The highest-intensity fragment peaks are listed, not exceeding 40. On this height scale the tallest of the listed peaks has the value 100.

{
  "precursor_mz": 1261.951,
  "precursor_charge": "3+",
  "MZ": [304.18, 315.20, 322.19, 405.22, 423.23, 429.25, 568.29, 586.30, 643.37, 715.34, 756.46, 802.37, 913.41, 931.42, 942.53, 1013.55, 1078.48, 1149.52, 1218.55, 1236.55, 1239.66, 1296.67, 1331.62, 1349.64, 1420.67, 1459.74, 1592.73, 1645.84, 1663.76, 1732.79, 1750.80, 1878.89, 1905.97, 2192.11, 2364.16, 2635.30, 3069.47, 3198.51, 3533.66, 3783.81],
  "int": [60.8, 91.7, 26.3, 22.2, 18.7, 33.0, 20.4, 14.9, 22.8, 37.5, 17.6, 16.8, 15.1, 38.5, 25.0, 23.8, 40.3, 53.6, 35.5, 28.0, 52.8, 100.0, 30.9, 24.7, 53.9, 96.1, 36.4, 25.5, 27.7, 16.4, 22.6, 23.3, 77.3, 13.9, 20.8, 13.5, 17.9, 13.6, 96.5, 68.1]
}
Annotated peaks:
y13 1296.67
y34 3533.66
y14 1459.74
y3 315.20
y18 1905.97
precursor 3783.81
b3-H2O 304.18
b13 1420.67
b10 1149.52
y12 1239.66
b9 1078.48
b8 931.42
b6 715.34
b15 1592.73
b11-H2O 1218.55
y4 429.25
b12-H2O 1331.62
b11 1236.55
b16 1663.76
b3 322.19
y16 1645.84
y9 942.53
b12 1349.64
y10 1013.55
b18 1878.89
y6 643.37
b17 1750.80
b4-H2O 405.22
y23 2364.16
b5-H2O 568.29
b4 423.23
y30 3069.47
y7 756.46
b7 802.37
b17-H2O 1732.79
b8-H2O 913.41
b5 586.30
y21 2192.11
y31 3198.51
y26 2635.30
Sequence: HIATYESEFASLAGDASKPYSVYGPEAGELTLNPAK, confident
Monoisotopic mass: 3782.8316 Da; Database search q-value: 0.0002; Source protein: Elongation factor 1-beta (BJF96_g4821, A0A2J8CWZ0); Residues: 59-94; Measured neutral mass: 3782.831 Da; Stretches of unproven order: H1-I2, G14-D15, P19-Y20, S21-V22, P25-E26, G28-E29, T31-L32, P34-K36

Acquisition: The sample originates from Verticillium dahliae JR2. Sample details: strain: JR2; material: mycelium; medium: potato dextrose medium; time: 5 days growth; extract: GFP-Trap pull-down eluate. Digestion enzyme: trypsin. The measurements were made on Q Exactive HF. The software merged each recognised isotope cluster into one peak at charge 1.